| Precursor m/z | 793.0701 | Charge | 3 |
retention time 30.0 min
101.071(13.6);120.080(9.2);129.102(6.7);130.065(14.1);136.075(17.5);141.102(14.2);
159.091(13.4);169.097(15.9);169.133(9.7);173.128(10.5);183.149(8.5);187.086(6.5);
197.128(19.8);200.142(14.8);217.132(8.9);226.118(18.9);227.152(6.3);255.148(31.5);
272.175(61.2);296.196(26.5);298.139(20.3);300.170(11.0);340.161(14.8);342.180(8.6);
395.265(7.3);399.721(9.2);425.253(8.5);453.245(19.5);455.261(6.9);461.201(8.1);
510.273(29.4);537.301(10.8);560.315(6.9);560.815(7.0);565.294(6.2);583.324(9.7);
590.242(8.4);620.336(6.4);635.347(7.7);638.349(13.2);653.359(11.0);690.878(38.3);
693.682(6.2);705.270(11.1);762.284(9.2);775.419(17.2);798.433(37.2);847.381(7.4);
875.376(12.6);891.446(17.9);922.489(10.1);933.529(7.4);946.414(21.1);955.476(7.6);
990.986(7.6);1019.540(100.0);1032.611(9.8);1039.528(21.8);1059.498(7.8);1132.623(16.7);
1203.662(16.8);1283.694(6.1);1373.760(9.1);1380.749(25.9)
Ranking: {"WLPAEYEDGLALPFGWTQRK": "90%"}
Theoretical neutral mass: 2376.1903 Da
Matched intensity: 43%
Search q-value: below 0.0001
Precursor neutral mass: 2376.188 Da
Fragment ions:
101.071(13.6) (imm(Q));120.080(9.2) (imm(F));129.102(6.7) (y1-18);130.065(14.1) (?);136.075(17.5) (imm(Y));141.102(14.2) (?);
159.091(13.4) (imm(W));169.097(15.9) (?);169.133(9.7) (?);173.128(10.5) (?);183.149(8.5) (?);187.086(6.5) (?);
197.128(19.8) (?);200.142(14.8) (?);217.132(8.9) (?);226.118(18.9) (?);227.152(6.3) (?);255.148(31.5) (?);
272.175(61.2) (a2);296.196(26.5) (?);298.139(20.3) (internal PAE);300.170(11.0) (b2);340.161(14.8) (?);342.180(8.6) (?);
395.265(7.3) (internal LALP);399.721(9.2) (?);425.253(8.5) (?);453.245(19.5) (?);455.261(6.9) (?);461.201(8.1) (internal PAEY);
510.273(29.4) (y8^2+);537.301(10.8) (?);560.315(6.9) (?);560.815(7.0) (?);565.294(6.2) (?);583.324(9.7) (?);
590.242(8.4) (internal PAEYE);620.336(6.4) (?);635.347(7.7) (?);638.349(13.2) (?);653.359(11.0) (?);690.878(38.3) (?);
693.682(6.2) (?);705.270(11.1) (internal PAEYED);762.284(9.2) (?);775.419(17.2) (y6);798.433(37.2) (?);847.381(7.4) (?);
875.376(12.6) (?);891.446(17.9) (?);922.489(10.1) (y7);933.529(7.4) (?);946.414(21.1) (?);955.476(7.6) (y16^2+);
990.986(7.6) (y17^2+);1019.540(100.0) (y8);1032.611(9.8) (?);1039.528(21.8) (y18^2+);1059.498(7.8) (?);1132.623(16.7) (y9);
1203.662(16.8) (y10);1283.694(6.1) (?);1373.760(9.1) (y12);1380.749(25.9) (?)

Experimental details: The peptides come from proteins digested with trypsin. The data come from Orbitrap Exploris 480.